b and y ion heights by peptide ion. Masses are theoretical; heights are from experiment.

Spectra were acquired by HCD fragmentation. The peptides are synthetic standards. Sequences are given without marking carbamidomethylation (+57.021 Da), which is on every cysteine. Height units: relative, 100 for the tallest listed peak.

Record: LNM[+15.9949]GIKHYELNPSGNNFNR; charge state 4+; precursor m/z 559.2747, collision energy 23
175.119 <2> <y1>; 218.619 <1> <y3++>; 228.134 <1> <b2>; 275.640 <2> <y4++>; 289.162 <8> <y2>;
332.662 <4> <y5++>; 361.172 <3> <y6++>; 436.230 <19> <y3>; 443.892 <5> <b11+++>; 453.215 <10> <y8++>;
476.243 <2> <b12+++>; 505.254 <6> <b13+++>; 524.261 <1> <b14+++>; 545.275 <2> <b5>; 550.273 <22> <y4>;
551.771 <3> <b9++>; 562.275 <3> <b15+++>; 600.290 <6> <b16+++>; 608.313 <6> <b10++>; 649.312 <1> <b17+++>;
664.316 <11> <y5>; 665.335 <100> <b11++>; 713.861 <1> <b12++>; 721.338 <40> <y6>; 757.377 <10> <b13++>;
785.888 <11> <b14++>; 808.370 <3> <y7>; 842.909 <10> <b15++>; 899.931 <3> <b16++>; 1329.662 <1> <b11>

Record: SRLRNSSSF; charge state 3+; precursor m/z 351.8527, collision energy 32
166.086 <100> <y1>; 244.140 <5> <b2>; 253.118 <11> <y2>; 257.166 <15> <b4++>; 314.188 <28> <b5++>;
357.704 <29> <b6++>; 401.220 <41> <b7++>; 444.736 <30> <b8++>; 801.433 <7> <b7>

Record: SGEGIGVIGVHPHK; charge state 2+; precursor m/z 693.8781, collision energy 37
145.061 <40> <b2>; 147.113 <22> <y1>; 274.103 <27> <b3>; 284.172 <42> <y2>; 331.125 <73> <b4>;
381.224 <100> <y3>; 518.283 <22> <y4>; 600.299 <9> <b7>; 674.373 <54> <y6>; 787.457 <49> <y7>;
886.526 <14> <y8>; 943.547 <96> <y9>; 1113.653 <12> <y11>

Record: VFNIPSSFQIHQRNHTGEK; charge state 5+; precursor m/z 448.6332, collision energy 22
147.113 <2> <y1>; 247.144 <17> <b2>; 333.177 <2> <y3>; 361.187 <50> <b3>; 434.225 <2> <y4>;
449.901 <3> <y11+++>; 474.271 <19> <b4>; 485.247 <2> <y8++>; 498.924 <15> <y12+++>; 527.934 <43> <y13+++>;
553.776 <11> <y9++>; 556.945 <74> <y14+++>; 589.296 <100> <y15+++>; 610.318 <10> <y10++>; 674.347 <9> <y11++>;
747.882 <11> <y12++>; 791.398 <8> <y13++>; 834.914 <10> <y14++>

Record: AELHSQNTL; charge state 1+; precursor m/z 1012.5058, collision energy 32
201.087 <9> <b2>; 314.171 <5> <b3>; 451.230 <100> <b4>; 475.251 <4> <y4>; 538.262 <58> <b5>;
562.283 <4> <y5>; 666.321 <35> <b6>; 699.342 <56> <y6>; 780.363 <33> <b7>; 812.426 <25> <y7>;
881.411 <19> <b8>